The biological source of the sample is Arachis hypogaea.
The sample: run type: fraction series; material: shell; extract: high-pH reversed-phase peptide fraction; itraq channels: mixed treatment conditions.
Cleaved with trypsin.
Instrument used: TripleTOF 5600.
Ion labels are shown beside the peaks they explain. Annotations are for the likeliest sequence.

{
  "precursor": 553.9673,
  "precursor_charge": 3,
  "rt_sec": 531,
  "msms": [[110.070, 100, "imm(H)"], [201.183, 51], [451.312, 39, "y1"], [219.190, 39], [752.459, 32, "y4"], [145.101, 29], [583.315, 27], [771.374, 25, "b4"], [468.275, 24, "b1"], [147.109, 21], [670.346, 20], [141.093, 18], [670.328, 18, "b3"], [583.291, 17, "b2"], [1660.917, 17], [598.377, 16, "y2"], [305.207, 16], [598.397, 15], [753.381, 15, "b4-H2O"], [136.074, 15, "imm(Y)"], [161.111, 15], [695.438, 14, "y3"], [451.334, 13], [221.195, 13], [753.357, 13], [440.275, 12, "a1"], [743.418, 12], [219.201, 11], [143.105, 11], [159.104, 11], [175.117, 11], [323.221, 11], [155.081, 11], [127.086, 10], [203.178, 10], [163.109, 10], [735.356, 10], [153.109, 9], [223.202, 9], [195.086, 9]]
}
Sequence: [iTRAQ8plex]-YDSTHGPFK[iTRAQ8plex]
Probability: 0.99
PTMs: an iTRAQ 8-plex tag on the N-terminus and an iTRAQ 8-plex tag on K9; Theoretical neutral mass: 1658.8878 Da; Mass error: -4.6 ppm; Explained intensity: 42%; Backbone bonds with an ion: 8 of 8; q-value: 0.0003